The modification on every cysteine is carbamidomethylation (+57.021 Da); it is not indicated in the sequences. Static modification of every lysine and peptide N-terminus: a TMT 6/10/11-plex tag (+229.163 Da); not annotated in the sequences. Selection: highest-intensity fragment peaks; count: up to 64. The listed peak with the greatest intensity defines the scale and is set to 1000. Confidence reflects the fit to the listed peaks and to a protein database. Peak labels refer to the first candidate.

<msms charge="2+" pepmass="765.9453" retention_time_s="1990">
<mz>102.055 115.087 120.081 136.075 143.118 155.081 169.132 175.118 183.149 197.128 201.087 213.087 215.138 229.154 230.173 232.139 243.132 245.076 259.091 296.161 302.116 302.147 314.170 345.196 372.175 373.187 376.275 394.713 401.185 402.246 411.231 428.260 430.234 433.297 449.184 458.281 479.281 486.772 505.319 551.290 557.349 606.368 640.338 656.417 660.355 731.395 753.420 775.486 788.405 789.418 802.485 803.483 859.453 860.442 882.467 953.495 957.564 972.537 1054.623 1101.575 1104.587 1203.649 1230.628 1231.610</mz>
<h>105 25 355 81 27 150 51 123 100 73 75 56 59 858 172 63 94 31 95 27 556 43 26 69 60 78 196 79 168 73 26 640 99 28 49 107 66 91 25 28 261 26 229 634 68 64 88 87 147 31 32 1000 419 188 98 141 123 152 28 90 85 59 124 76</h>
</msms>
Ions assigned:
- 229.154: y2 +PL
- 345.196: b1 +D
- 458.281: b2 +I
- 557.349: b3 +V
- 656.417: b4 +V
- 803.483: b5 +F
- 957.564: b7 +PG
- 1104.587: b8 +M(+15.99)
- 775.486: a5
- 302.116: PGM(+15.99) internal
- 302.147: FPG internal
- 401.185: PGM(+15.99)V internal
- 449.184: FPGM(+15.99) internal
- 120.081: immonium F
Candidate: DIVVFPGM(+15.99)VVPL [99%]
PTMs: oxidation on M8; Chemical formula: C70[13C]4H120N13[15N]O18S; Calculated monoisotopic mass: 1529.8730 Da; Explained intensity: 47%; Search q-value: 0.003; Source protein: Lon protease (lon, A0A5P6NBC9); Taxon: Qipengyuania flava; Residues whose order the peaks leave open: P6-G7, P11-L12

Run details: The biological material was derived from Qipengyuania flava. Recorded for this sample: strain: 21-3; genome: CP032228; material: cells; genotype: wild type; medium: 2216E marine broth in artificial seawater. Proteins were subjected to digestion with trypsin. The spectra come from Q Exactive Plus, and fragmentation was by HCD.